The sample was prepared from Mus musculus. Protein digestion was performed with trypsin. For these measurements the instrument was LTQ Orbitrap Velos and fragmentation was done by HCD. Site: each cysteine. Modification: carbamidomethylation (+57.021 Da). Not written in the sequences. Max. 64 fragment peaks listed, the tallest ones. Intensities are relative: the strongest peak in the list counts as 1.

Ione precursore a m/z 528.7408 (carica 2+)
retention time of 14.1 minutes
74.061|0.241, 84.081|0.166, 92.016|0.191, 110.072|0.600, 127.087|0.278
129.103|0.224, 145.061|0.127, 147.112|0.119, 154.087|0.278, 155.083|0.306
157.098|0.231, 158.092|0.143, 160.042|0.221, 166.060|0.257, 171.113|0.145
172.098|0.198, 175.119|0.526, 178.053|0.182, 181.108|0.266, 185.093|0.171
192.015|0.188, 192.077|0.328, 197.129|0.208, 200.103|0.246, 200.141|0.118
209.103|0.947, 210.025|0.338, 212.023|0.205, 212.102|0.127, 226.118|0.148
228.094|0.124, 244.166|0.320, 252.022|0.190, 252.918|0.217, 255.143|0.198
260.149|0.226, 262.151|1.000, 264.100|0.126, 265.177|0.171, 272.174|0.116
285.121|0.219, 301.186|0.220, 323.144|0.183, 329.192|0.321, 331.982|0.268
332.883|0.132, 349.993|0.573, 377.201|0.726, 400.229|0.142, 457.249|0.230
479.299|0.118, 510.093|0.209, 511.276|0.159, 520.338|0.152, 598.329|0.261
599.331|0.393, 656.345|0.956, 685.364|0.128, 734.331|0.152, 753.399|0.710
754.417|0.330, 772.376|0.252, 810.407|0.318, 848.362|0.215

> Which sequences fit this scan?
AHNIEDDSR
Conf.: 95%
Runners-up: none in contention

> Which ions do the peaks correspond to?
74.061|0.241 ?, 84.081|0.166 ?, 92.016|0.191 ?, 110.072|0.600 immonium H, 127.087|0.278 ?
129.103|0.224 ?, 145.061|0.127 ?, 147.112|0.119 ?, 154.087|0.278 ?, 155.083|0.306 ?
157.098|0.231 ?, 158.092|0.143 y1-NH3, 160.042|0.221 ?, 166.060|0.257 ?, 171.113|0.145 ?
172.098|0.198 ?, 175.119|0.526 y1, 178.053|0.182 ?, 181.108|0.266 a2, 185.093|0.171 ?
192.015|0.188 ?, 192.077|0.328 ?, 197.129|0.208 ?, 200.103|0.246 ?, 200.141|0.118 ?
209.103|0.947 b2, 210.025|0.338 ?, 212.023|0.205 ?, 212.102|0.127 ?, 226.118|0.148 ?
228.094|0.124 ?, 244.166|0.320 ?, 252.022|0.190 ?, 252.918|0.217 ?, 255.143|0.198 ?
260.149|0.226 ?, 262.151|1.000 y2, 264.100|0.126 ?, 265.177|0.171 ?, 272.174|0.116 ?
285.121|0.219 ?, 301.186|0.220 ?, 323.144|0.183 b3, 329.192|0.321 ?, 331.982|0.268 ?
332.883|0.132 ?, 349.993|0.573 ?, 377.201|0.726 ?, 400.229|0.142 ?, 457.249|0.230 ?
479.299|0.118 ?, 510.093|0.209 ?, 511.276|0.159 ?, 520.338|0.152 ?, 598.329|0.261 ?
599.331|0.393 ?, 656.345|0.956 ?, 685.364|0.128 ?, 734.331|0.152 y6, 753.399|0.710 ?
754.417|0.330 ?, 772.376|0.252 ?, 810.407|0.318 ?, 848.362|0.215 ?

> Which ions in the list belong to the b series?
b2 and b3.

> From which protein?
ERC protein 2 (Erc2, Q6PH08), residues 688 to 696.

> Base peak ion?
m/z 262.151 is assigned as y2, that is, the last 2 residues (SR), charge 1+.

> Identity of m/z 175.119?
That's y1 at m/z 175.119, in other words the last residue (R), charge 1+.